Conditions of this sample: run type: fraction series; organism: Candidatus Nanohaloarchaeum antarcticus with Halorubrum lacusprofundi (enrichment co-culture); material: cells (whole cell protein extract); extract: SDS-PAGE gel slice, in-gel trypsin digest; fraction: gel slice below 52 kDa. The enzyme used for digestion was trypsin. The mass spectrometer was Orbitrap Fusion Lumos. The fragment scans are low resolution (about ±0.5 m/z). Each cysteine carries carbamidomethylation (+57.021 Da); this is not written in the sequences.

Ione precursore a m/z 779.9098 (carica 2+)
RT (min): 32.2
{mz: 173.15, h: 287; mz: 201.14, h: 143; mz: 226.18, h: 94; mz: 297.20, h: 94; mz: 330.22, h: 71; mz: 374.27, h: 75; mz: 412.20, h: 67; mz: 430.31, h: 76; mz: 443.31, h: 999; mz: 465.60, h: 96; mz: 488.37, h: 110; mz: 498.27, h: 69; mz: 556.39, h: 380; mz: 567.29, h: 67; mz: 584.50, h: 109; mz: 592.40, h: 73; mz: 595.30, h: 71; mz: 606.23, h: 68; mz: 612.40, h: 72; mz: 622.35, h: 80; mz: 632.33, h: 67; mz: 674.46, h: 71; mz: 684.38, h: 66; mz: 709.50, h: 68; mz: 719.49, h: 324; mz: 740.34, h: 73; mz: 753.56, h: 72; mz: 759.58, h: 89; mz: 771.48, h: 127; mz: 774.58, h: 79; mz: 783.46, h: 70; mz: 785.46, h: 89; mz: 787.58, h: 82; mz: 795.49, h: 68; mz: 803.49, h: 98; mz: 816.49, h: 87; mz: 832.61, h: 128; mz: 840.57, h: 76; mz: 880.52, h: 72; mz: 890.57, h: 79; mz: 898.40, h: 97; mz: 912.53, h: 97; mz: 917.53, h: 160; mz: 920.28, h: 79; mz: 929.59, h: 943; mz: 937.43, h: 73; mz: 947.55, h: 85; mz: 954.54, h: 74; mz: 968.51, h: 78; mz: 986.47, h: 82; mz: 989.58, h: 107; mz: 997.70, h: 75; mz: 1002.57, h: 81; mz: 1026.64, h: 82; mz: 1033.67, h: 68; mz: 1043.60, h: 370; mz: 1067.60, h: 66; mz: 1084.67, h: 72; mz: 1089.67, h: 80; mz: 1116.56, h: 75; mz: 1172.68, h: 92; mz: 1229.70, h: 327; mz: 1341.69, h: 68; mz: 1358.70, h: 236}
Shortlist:
1. SIEGENPLYLPQAK (99%)
Molecular formula: C70H111N17O23
Theoretical neutral mass: 1557.8039 Da
Precursor mass error: +0.8 ppm
Matched intensity: 60%
Backbone bonds with an ion: 9 of 13
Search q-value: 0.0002
Precursor neutral mass: 1557.805 Da
Assignments:
173.15	a2
201.14	b2
330.22	b3
443.31	y4
465.60	y8^2
488.37	a5
498.27	b5-18
556.39	y5
612.40	b6-18
709.50	b7-18
719.49	y6
832.61	y7
840.57	b8
912.53	y8-17
929.59	y8
986.47	b9-17
1026.64	y9-17
1043.60	y9
1116.56	b10
1172.68	y10
1229.70	y11
1358.70	y12